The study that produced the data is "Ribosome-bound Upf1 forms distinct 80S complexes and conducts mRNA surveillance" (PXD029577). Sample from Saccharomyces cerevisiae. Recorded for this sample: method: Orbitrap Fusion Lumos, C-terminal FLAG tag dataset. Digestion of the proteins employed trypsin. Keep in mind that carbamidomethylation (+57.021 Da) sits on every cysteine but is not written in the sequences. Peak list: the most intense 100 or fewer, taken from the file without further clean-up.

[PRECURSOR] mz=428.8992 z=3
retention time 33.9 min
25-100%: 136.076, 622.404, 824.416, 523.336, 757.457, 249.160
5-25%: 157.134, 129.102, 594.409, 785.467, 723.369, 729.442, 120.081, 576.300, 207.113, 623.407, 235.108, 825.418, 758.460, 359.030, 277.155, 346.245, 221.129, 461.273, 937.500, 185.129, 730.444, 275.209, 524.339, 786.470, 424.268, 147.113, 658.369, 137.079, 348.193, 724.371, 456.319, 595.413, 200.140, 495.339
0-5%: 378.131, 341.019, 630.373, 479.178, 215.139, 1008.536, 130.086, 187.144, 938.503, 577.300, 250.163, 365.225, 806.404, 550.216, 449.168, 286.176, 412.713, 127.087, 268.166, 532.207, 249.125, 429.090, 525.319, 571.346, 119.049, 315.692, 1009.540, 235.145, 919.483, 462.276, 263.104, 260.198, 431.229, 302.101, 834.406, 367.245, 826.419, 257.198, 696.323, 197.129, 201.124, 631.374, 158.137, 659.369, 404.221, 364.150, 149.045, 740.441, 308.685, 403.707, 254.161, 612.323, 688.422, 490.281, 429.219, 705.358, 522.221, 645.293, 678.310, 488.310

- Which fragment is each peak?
  147.113 [y1], 275.209 [y2], 346.245 [y3], 576.300 [y5], 723.369 [y6], 412.713 [y7^2], 937.500 [y8], 1008.536 [y9], 277.155 [b2], 348.193 [b3], 461.273 [b4], 824.416 [b7], 129.102 [y1-H2O], 130.086 [y1-NH3], 257.198 [y2-H2O], 705.358 [y6-H2O], 403.707 [y7-H2O^2], 919.483 [y8-H2O], 806.404 [b7-H2O], 249.160 [a2], 157.134 [int. AL-CO], 185.129 [int. AL], 187.144 [int. LT-CO], 197.129 [int. LT-H2O], 200.140 [int. AK], 207.113 [int. YA-CO], 215.139 [int. LT], 221.129 [int. TF-CO], 235.108 [int. YA], 249.125 [int. TF], 263.104 [int. FD], 268.166 [int. ALT-H2O], 286.176 [int. ALT], 302.101 [int. DDA], 364.150 [int. TFD], 378.131 [int. FDD], 449.168 [int. FDDA], 479.178 [int. TFDD], 120.081 [F immonium], 136.076 [Y immonium], 137.079 [Y immonium iso1], 158.137 [int. AL-CO iso1], 250.163 [a2 iso1], 462.276 [b4 iso1], 577.300 [y5 iso1], 724.371 [y6 iso1], 825.418 [b7 iso1], 826.419 [b7 iso2], 938.503 [y8 iso1], 1009.540 [y9 iso1]

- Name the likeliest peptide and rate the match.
  LYALTFDDAKK
Confidence: 0.99